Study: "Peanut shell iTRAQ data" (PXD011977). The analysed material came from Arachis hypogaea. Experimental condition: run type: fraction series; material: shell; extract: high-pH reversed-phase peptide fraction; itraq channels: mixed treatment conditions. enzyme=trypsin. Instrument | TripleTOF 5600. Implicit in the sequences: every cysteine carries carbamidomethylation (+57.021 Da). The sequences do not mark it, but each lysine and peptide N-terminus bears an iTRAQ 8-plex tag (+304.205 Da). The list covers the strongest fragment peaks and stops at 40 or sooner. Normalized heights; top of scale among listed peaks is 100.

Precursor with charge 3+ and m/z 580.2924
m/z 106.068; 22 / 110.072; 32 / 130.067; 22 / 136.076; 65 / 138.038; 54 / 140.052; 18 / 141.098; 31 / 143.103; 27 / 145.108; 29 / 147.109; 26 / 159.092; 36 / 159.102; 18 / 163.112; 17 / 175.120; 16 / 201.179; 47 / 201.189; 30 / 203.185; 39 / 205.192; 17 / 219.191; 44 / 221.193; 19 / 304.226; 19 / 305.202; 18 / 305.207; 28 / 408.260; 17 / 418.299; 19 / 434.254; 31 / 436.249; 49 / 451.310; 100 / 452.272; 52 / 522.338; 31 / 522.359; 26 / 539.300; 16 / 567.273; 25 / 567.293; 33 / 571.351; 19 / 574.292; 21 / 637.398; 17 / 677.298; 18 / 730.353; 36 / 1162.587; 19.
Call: MMYWDSVAK (firm, 99%)
Modified residues: only the fixed ones; Explained intensity: 33%; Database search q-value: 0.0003; Measured neutral mass: 1737.855 Da; Residues whose order the peaks leave open: W4-V7
Assigned peaks:
136.076 immonium Y
159.092 immonium W
408.260 a1
436.249 b1
451.310 y1
522.359 y2
539.300 a2
567.293 b2
574.292 p-H2O³⁺
730.353 b3